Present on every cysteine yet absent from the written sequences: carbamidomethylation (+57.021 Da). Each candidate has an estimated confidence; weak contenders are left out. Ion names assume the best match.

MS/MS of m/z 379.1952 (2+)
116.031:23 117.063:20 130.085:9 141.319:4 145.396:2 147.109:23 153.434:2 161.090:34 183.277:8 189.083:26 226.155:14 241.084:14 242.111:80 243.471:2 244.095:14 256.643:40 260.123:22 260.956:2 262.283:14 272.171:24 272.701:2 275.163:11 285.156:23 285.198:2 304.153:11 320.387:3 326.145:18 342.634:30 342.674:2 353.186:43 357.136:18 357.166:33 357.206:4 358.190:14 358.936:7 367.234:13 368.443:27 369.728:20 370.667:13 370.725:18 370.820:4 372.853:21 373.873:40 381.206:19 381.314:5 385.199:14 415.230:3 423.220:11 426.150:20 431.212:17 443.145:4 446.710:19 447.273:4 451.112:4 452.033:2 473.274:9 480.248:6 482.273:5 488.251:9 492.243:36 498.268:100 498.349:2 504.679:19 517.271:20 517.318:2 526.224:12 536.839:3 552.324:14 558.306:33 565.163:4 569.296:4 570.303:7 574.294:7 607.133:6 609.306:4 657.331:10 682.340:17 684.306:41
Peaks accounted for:
ion	m/z
y2+	272.17
y4+	498.27
y5+	569.30
y5++	285.16
b2+	189.08
b3+	260.12
y4-H2O+	480.25
b3-H2O+	242.11
a2+	161.09
Possible identities: {"TSAPEPR": "55%"}
Precursor neutral mass: 756.376 Da

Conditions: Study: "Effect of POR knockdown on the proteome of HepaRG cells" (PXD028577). The sample under study is from Homo sapiens. Protease: trypsin. These spectra were measured on 6550 iFunnel Q-TOF LC/MS.